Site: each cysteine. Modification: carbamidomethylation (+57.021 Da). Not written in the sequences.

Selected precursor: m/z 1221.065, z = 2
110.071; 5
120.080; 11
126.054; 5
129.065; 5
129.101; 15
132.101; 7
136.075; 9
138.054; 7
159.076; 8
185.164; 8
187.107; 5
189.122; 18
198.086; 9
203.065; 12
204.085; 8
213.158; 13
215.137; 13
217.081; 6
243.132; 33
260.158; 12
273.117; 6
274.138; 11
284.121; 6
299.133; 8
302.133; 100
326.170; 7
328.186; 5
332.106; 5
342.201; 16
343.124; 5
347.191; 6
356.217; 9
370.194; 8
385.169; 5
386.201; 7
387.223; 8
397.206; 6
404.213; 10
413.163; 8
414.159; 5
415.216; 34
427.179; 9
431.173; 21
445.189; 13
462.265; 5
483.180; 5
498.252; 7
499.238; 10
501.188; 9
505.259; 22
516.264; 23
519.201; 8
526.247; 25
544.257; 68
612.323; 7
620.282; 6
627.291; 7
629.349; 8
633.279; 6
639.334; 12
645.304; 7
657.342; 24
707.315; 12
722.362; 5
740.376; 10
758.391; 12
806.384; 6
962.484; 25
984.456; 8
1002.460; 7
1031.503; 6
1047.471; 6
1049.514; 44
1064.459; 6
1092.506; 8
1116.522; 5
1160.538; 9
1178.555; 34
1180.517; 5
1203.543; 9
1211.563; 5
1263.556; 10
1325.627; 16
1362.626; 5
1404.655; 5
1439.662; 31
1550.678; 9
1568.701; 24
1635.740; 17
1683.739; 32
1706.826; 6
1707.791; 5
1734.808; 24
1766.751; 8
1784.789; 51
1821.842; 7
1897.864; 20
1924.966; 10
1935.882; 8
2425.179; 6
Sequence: SDVLELTDENFESRVSDTGSAGL
How sure: near certain
PTMs: none
Calculated mass: 2440.1242 Da
Matched intensity: 74%
Bonds covered: 21 of 22
From protein: Protein disulfide-isomerase A3 (Pdia3, P27773)
Residues: 25-47
Taxon: Mus musculus
Neutral mass: 2440.115 Da
Order taken from the database: S1-D2
Fragment ions: 120.080 [imm(F)], 129.065 [internal-AG], 132.101 [y1], 159.076 [internal-TG], 185.164 [internal-VL-CO], 187.107 [internal-VS], 189.122 [y2], 203.065 [b2], 213.158 [internal-VL], 215.137 [internal-LT], 217.081 [internal-TD], 243.132 [internal-LE], 260.158 [y3], 273.117 [internal-GSAG], 274.138 [a3], 284.121 [b3-H2O], 302.133 [b3], 328.186 [internal-DVL], 342.201 [internal-VLE], 347.191 [y4], 356.217 [internal-LEL], 386.201 [y5-H2O], 387.223 [a4], 397.206 [b4-H2O], 404.213 [y5], 415.216 [b4], 505.259 [y6], 516.264 [a5], 526.247 [b5-H2O], 544.257 [b5], 620.282 [y7], 629.349 [a6], 639.334 [b6-H2O], 657.342 [b6], 707.315 [y8], 740.376 [b7-H2O], 758.391 [b7], 806.384 [y9], 962.484 [y10], 984.456 [b9-H2O], 1002.460 [b9], 1031.503 [y11-H2O], 1049.514 [y11], 1160.538 [y12-H2O], 1178.555 [y12], 1263.556 [b11], 1325.627 [y13], 1439.662 [y14], 1568.701 [y15], 1635.740 [b14], 1683.739 [y16], 1734.808 [b15], 1784.789 [y17], 1821.842 [b16], 1897.864 [y18]

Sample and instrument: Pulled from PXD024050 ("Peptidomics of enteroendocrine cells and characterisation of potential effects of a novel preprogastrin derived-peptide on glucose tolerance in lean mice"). Material from Mus musculus was analysed. The analysis was done without digesting the sample with a protease. The mass spectrometer used for acquisition was Q Exactive.